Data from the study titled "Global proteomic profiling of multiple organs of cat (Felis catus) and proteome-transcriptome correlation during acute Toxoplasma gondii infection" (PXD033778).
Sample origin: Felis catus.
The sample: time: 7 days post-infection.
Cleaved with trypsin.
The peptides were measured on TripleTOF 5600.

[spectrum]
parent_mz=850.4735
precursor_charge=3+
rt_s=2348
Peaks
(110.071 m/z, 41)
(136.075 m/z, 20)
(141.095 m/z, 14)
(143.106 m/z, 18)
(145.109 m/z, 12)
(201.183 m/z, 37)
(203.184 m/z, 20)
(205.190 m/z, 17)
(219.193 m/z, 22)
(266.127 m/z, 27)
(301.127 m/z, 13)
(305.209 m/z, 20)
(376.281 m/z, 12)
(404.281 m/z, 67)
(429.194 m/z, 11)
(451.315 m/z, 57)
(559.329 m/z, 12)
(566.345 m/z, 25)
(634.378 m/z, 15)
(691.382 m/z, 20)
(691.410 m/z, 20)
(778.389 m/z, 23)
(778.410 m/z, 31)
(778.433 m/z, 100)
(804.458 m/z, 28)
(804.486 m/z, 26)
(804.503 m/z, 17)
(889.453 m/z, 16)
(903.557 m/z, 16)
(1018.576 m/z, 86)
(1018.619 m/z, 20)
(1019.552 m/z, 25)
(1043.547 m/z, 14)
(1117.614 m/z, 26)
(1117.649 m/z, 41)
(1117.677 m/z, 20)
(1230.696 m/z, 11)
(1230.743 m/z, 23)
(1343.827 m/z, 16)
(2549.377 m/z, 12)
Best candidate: [+304.2054]-VTEGLVDVILYHQPDDK[+304.2054] (confidence 99%)
Theoretical neutral mass: 2548.3998 Da | Mass error: -0.5 ppm | Bonds covered: 13 of 16 | Protein: RRM domain-containing protein (HNRNPR, A0ABI8A0B9) | Residues: 276-292 | Observed mass: 2548.399 Da | Stretches of unproven order: T2-E3, H12-Q13, P14-D15
Labelled peaks:
- 451.315: y1 +K[+304.2054]
- 566.345: y2 +D
- 778.433: y4 +PD
- 1043.547: y6 +HQ
- 404.281: b1 +[+304.2054]-V
- 634.378: b3 +TE
- 691.382: b4 +G
- 804.486: b5 +L
- 903.557: b6 +V
- 1018.576: b7 +D
- 1117.649: b8 +V
- 1230.743: b9 +I
- 1343.827: b10 +L
- 889.453: y5-NH3
- 376.281: a1
- 266.127: int HQ
- 429.194: int YHQ
- 110.071: immonium H
- 136.075: immonium Y